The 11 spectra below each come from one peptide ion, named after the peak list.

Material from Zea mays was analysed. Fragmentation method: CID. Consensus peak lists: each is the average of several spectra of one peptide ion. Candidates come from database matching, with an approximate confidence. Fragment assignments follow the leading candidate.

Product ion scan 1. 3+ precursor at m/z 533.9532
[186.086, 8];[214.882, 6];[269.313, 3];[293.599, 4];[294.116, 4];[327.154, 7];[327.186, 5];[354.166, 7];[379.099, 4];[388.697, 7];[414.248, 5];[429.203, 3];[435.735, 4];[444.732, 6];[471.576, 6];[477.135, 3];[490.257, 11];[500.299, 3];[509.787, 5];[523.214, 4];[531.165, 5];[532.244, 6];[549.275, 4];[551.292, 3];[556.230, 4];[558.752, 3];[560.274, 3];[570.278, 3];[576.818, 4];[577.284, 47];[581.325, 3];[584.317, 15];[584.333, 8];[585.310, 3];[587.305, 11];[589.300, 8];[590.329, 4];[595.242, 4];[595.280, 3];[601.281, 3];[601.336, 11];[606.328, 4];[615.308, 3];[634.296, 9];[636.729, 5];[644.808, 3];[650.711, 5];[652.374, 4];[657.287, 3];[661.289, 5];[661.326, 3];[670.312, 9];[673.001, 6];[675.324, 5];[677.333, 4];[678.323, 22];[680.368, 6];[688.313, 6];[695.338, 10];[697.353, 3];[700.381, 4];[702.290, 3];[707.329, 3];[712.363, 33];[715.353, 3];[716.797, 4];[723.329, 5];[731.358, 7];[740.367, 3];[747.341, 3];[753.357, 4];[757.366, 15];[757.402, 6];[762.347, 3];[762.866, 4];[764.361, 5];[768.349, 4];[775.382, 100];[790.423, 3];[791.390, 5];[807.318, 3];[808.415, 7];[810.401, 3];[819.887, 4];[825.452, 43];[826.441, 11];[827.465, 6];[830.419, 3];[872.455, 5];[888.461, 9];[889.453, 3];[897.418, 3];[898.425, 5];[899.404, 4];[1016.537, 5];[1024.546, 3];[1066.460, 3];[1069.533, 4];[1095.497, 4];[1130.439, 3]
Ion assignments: y4 490.257; y5 +S 577.284; y6 +T 678.323; y7 +P 775.382; y8 +L 888.461; y8^2 444.732; y9 +Q 1016.537; b6 584.317; b7 +Q 712.363; b8 +L 825.452; b12^2 606.328; y5-NH3 560.274; y6-NH3 661.326; y7-H2O 757.366; y8-H2O^2 435.735; b7-NH3 695.338; b8-NH3 808.415; internal GQ 186.086; internal PTSTVD 601.281; b6 M+1 585.310; y8 M+1 889.453
Best match: KGQNVGQLPTSTVDR
P(correct): 99%
Bonds covered: 7 of 14

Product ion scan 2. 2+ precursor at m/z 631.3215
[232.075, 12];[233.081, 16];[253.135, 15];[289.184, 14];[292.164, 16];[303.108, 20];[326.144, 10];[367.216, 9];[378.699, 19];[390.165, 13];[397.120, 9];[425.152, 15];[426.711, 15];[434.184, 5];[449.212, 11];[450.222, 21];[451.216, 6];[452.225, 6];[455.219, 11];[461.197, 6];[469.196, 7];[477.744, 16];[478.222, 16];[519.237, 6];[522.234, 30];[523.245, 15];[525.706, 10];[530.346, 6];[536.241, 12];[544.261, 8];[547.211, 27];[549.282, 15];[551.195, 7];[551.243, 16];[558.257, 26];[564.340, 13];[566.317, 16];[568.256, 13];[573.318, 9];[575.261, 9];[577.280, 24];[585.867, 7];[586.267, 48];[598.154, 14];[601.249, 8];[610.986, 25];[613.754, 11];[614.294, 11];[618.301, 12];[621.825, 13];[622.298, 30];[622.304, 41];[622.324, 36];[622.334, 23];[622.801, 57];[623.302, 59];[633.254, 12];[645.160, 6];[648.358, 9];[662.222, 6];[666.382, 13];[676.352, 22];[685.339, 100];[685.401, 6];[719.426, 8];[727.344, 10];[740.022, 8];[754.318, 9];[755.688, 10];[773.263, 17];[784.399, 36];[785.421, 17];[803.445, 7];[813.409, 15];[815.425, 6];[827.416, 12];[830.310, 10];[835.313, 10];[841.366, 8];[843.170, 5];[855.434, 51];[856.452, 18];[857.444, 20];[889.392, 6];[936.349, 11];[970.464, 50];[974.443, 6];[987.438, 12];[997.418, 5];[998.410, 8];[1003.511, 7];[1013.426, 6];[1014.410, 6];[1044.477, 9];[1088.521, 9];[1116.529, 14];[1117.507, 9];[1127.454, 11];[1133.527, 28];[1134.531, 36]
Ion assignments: y3 +AAK 289.184; y4 +C[Carbamidomethyl] 449.212; y5 +H 586.267; y6 +V 685.339; y7 +V 784.399; y8 +A 855.434; y9 +D 970.464; y10 +Y 1133.527; b2 +KY 292.164; b4 +DA 478.222; b5 +V 577.280; b6 +V 676.352; b7 +H 813.409; b9 +C[Carbamidomethyl]A 1044.477; b10^2 +A 558.257; b3-NH3 390.165; b4-NH3 461.197; a4 450.222; a6 648.358; a7 785.421; precursor-H2O^2 622.324; precursor-NH3^2 622.801; internal C[Carbamidomethyl]AA 303.108; precursor-NH3^2 M+1 623.302; y10 M+1 1134.531
Best match: KYDAVVHC[Carbamidomethyl]AAK
P(correct): 99%
Bonds covered: 10 of 10

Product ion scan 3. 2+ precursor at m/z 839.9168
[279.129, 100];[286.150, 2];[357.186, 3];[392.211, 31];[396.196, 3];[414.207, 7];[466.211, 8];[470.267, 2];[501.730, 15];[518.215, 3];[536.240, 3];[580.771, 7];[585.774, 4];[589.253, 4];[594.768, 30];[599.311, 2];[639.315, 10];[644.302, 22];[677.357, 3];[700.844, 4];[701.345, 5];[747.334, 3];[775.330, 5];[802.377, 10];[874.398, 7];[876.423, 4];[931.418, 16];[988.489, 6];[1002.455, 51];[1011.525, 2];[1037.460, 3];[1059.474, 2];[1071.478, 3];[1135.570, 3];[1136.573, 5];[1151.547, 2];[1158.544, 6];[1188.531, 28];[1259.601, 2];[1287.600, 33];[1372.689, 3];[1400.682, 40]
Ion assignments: y2 +PY 279.129; y3 +L 392.211; y5 +WV 677.357; b3 +HLY 414.207; b5 +PQ 639.315; b6 +Y 802.377; b7 +E 931.418; b7^2 466.211; b8 +A 1002.455; b8^2 501.730; b9 +W 1188.531; b9^2 594.768; b10 +V 1287.600; b10^2 644.302; b11 +L 1400.682; b11^2 700.844; b3-H2O 396.196; a10 1259.601; a11 1372.689; internal WV 286.150; internal AWV 357.186; internal AWVL 470.267; internal PQYE 518.215; internal PQYEA 589.253; internal PQYEAW 775.330; b11^2 M+1 701.345
Best match: HLYPQYEAWVLPY
P(correct): 99%
Bonds covered: 8 of 12

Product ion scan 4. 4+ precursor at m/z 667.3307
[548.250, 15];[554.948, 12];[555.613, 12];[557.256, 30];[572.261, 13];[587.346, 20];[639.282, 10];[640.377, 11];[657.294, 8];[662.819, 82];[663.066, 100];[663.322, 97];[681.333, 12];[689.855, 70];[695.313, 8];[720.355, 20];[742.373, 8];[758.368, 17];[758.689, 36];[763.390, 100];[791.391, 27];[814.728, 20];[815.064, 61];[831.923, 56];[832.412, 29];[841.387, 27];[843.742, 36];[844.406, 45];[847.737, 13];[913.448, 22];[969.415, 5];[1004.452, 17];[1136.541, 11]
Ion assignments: y5 587.346; y12^2 689.855; y13^2 +F 763.390; y14^2 +H 831.923; y14^3 554.948; y15^2 +Y 913.448; y19^2 1136.541; y21^3 +AV 814.728; y22^3 +S 843.742; b8 841.387; b9 +Y 1004.452; b6-NH3 639.282; b7-H2O 695.313; precursor-H2O^4 662.819; precursor-NH3^4 663.066; precursor-NH3^4 M+1 663.322; y14^2 M+1 832.412
Best match: HSAVNFGQYHFGGYFPNRPTTIR
P(correct): 90%
Bonds covered: 8 of 22

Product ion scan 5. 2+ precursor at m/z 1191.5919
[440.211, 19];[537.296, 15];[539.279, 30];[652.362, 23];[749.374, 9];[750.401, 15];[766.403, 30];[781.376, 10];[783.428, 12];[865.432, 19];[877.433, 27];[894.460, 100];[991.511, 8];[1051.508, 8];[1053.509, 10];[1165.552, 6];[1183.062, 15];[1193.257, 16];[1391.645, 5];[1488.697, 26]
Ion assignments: y5 537.296; y8 +GGV 750.401; y9 +N[Deamidated] 865.432; y10 +W 1051.508; y11 +N 1165.552; y13 +PE 1391.645; y14 +P 1488.697; y19^2 1053.509; b3 +IYY 440.211; b4 +V 539.279; b5 +L 652.362; b6 +N 766.403; b7 +Q 894.460; b8 +P 991.511; b6-NH3 749.374; b7-NH3 877.433; precursor-NH3^2 1183.062
Best match: IYYVLNQPPENWN[Deamidated]GGVGFVSK
P(correct): 99%
Bonds covered: 12 of 20

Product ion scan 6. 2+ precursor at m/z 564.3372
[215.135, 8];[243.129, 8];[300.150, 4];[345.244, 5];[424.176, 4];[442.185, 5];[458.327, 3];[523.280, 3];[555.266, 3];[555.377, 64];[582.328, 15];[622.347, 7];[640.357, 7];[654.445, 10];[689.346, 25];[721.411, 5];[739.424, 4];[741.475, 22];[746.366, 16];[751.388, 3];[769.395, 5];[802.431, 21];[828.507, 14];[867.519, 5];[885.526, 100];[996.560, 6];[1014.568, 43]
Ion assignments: y3 +VVK 345.244; y4 +L 458.327; y5 +P 555.377; y6 +V 654.445; y7 +S 741.475; y8 +S 828.507; y9 +G 885.526; y10 +E 1014.568; b2 +IE 243.129; b3 +G 300.150; y9-H2O 867.519; y10-H2O 996.560; b6-H2O 555.266; a2 215.135
Best match: IEGSSVPLVVK
P(correct): 99%
Bonds covered: 8 of 10

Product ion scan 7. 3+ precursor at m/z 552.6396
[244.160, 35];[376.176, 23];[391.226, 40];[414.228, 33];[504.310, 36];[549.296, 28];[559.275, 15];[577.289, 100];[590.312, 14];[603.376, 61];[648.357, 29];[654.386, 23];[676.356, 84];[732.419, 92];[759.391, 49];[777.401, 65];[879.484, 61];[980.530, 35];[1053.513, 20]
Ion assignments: y2 +PK 244.160; y3 +F 391.226; y4 +L 504.310; y5 +V 603.376; y6 +E 732.419; y7 +F 879.484; y8 +T 980.530; b4 414.228; b5 +Y 577.289; b6 +V 676.356; b7 +T 777.401; b9 +FE 1053.513; b5-H2O 559.275; b7-H2O 759.391; a5 549.296; a6 648.357; internal FEV 376.176
Best match: KGDLYVTFEVLFPK
P(correct): 99%
Bonds covered: 9 of 13

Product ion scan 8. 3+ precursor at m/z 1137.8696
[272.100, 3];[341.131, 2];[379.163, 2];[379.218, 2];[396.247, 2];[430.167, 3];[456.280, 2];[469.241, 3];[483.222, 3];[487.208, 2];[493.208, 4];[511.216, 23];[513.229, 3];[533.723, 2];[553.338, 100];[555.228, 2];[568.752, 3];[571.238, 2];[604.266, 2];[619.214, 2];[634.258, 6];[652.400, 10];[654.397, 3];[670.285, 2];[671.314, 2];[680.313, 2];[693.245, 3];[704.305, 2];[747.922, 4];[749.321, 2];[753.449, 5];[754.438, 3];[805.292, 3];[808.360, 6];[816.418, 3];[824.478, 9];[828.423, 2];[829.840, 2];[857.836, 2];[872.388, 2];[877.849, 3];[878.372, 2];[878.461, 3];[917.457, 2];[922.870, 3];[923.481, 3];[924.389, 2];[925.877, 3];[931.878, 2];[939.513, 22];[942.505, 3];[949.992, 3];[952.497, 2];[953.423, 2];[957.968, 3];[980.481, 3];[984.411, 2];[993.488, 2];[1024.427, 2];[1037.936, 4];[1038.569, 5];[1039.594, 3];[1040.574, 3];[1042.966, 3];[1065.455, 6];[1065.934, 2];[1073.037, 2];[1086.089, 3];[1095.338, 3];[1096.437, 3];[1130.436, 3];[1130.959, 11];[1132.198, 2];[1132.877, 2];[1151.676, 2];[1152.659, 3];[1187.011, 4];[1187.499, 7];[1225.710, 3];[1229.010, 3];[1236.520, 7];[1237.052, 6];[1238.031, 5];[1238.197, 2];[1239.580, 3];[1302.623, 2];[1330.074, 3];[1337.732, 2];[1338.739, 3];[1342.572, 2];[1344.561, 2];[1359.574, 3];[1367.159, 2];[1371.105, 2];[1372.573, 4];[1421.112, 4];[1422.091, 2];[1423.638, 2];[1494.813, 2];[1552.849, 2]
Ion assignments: y4 456.280; y5 +P 553.338; y6 +V 652.400; y7 +T 753.449; y8 +A 824.478; y9 +D 939.513; y10 +V 1038.569; y11 +L 1151.676; y13 +DA 1337.732; y19^2 957.968; y20^2 +A 993.488; y26^2 1302.623; y27^2 +E 1367.159; b5 511.216; b8 +PAE 808.360; b10^2 +Q[Deamidated]E 533.723; b13^2 +AMA 670.285; b15^2 +SA 749.321; b17^2 +C[Carbamidomethyl]G 857.836; b21^2 1037.936; b23^2 +DA 1130.959; b24^2 +L 1187.499; b25^2 +V 1237.052; b27^2 +DA 1330.074; b5-H2O 493.208; b18-NH3^2 922.870; b29-H2O^2 1421.112; a5 483.222; precursor-NH3^3 1132.198; y13 M+1 1338.739
Best match: HNSATPAEQ[Deamidated]EAMASAC[Carbamidomethyl]GFGGVDALVDATVPPAIR
P(correct): 99%
Bonds covered: 17 of 33

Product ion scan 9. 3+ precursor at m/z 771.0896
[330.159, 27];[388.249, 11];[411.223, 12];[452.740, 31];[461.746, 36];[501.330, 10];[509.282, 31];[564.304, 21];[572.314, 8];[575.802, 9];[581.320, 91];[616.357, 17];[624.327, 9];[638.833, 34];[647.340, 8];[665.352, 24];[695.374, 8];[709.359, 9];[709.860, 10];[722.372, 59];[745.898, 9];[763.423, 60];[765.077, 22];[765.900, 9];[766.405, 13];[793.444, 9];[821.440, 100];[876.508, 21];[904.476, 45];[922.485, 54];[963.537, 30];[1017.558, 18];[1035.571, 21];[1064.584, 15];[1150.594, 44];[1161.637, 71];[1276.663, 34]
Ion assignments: y3 +QIK 388.249; y4 +I 501.330; y5 +D 616.357; y6 +F 763.423; y7 +L 876.508; y8 +S 963.537; y9 +T 1064.584; y10 +P 1161.637; y10^2 581.320; y11 +D 1276.663; y11^2 638.833; y12^2 +I 695.374; y13^2 +T 745.898; b5 564.304; b6 +T 665.352; b7 +G 722.372; b8 +V 821.440; b8^2 411.223; b9 +T 922.485; b9^2 461.746; b10 +I 1035.571; b11 +D 1150.594; b11^2 575.802; b12^2 +P 624.327; y10-H2O^2 572.314; b6-H2O 647.340; b9-H2O 904.476; b9-H2O^2 452.740; b10-H2O 1017.558; b10-H2O^2 509.282; b14-H2O^2 709.359; b15-H2O^2 765.900; a8 793.444; precursor-H2O^3 765.077; internal TID 330.159; b14-H2O^2 M+1 709.860; b15-H2O^2 M+1 766.405
Best match: HVLDVTGVTIDPTSLFDIQIK
P(correct): 99%
Bonds covered: 14 of 20

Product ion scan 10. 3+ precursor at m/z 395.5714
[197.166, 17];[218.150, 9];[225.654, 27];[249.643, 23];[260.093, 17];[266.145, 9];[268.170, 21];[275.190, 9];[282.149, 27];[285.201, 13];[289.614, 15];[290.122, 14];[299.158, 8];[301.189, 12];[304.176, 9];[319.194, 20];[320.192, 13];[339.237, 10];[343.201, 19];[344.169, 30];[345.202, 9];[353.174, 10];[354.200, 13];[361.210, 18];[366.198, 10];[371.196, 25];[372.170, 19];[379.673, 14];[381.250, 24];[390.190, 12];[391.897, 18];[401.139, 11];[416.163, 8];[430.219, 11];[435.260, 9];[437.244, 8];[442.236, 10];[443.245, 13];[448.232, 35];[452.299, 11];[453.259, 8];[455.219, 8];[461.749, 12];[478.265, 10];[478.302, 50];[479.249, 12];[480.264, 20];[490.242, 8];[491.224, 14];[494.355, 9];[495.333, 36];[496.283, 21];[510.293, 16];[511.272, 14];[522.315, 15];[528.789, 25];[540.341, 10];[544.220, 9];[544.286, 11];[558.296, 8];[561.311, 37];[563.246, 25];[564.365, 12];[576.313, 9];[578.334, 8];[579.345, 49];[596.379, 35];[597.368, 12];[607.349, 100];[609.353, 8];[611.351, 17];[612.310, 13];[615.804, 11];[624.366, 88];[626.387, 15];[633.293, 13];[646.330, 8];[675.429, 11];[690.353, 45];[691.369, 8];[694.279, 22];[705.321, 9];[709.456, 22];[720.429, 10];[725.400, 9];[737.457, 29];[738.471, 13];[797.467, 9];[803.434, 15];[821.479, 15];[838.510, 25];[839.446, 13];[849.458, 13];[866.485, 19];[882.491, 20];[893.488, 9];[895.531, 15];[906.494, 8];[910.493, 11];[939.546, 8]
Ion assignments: y2 +AK 218.150; y3 +T 319.194; y4 +E 448.232; y5 +I 561.311; y6 +E 690.353; y7 +L 803.434; y9^2 +RP 528.789; b2 +KR 285.201; b4 +PL 495.333; b5 +E 624.366; b6 +I 737.457; b7 +E 866.485; y3-H2O 301.189; y4-H2O 430.219; y5-NH3 544.286; y8-H2O 882.491; y8-NH3^2 442.236; b2-NH3 268.170; b4-NH3 478.302; b5-NH3 607.349; b5-NH3^2 304.176; b6-NH3 720.429; b7-NH3 849.458; b9-NH3^2 511.272; a5 596.379; a6 709.456; a7 838.510; internal EIE 372.170; internal PLEI 453.259; internal RPLE 496.283; y6 M+1 691.369; b6 M+1 738.471
Best match: KRPLEIETAK
P(correct): 99%
Bonds covered: 8 of 9

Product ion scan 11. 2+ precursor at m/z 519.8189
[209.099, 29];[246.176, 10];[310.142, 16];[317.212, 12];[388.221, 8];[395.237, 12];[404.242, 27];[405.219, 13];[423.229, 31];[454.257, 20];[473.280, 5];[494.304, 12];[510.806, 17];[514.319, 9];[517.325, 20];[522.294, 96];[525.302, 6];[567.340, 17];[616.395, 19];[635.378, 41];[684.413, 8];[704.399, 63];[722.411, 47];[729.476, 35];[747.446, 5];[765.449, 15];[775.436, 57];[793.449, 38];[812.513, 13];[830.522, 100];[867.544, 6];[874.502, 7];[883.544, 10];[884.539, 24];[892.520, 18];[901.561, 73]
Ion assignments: y2 +VK 246.176; y3 +A 317.212; y4 +S 404.242; y5 +L 517.325; y6 +V 616.395; y7 +L 729.476; y8 +T 830.522; y9 +A 901.561; b2 +HA 209.099; b3 +T 310.142; b4 +L 423.229; b5 +V 522.294; b6 +L 635.378; b7 +S 722.411; b8 +A 793.449; b9 +V 892.520; y8-H2O 812.513; y9-H2O 883.544; y9-NH3 884.539; b4-H2O 405.219; b7-H2O 704.399; b8-H2O 775.436; b8-H2O^2 388.221; b9-H2O 874.502; a4 395.237; a5 494.304; a8 765.449; precursor-H2O^2 510.806
Best match: HATLVLSAVK
P(correct): 99%
Bonds covered: 9 of 9